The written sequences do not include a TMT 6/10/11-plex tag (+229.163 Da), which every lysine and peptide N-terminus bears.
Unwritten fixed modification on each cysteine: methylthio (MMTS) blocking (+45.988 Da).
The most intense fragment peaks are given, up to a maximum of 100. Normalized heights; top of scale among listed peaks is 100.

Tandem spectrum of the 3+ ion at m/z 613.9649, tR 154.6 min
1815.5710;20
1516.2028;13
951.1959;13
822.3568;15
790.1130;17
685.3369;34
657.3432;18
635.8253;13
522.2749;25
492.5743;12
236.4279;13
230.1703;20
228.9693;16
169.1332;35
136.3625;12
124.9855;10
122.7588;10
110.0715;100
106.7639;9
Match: YEYHPVCADLQAR
Probability correct: 0.90
Close rivals: nothing close
Mods: only the fixed ones
Chemical formula: C78[13C]4H123N20[15N]O23S2
Theoretical neutral mass: 1838.8647 Da
Matched intensity: 52%
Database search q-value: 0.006
From protein: Coiled-coil-helix-coiled-coil-helix domain containing 3 (CHCHD3, A0A5F9CEA1)
Protein positions: 215-227
Protein's organism: Oryctolagus cuniculus
Precursor neutral mass: 1838.873 Da
Order taken from the database: Y1-E2, H4-V6, C7-R13
Annotation:
mz,ion
110.0715,immonium H
230.1703,whole tag
522.2749,b(2)
657.3432,a(3)
685.3369,b(3)
822.3568,y(7)

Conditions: Source species: Oryctolagus cuniculus. Experimental condition: strain: New Zealand White; material: left ventricular myocardium; tmt channels: daunorubicin-treated and saline control, 3 animals each. The digest was prepared with trypsin. The instrument in this experiment was Q Exactive; ions were fragmented by HCD.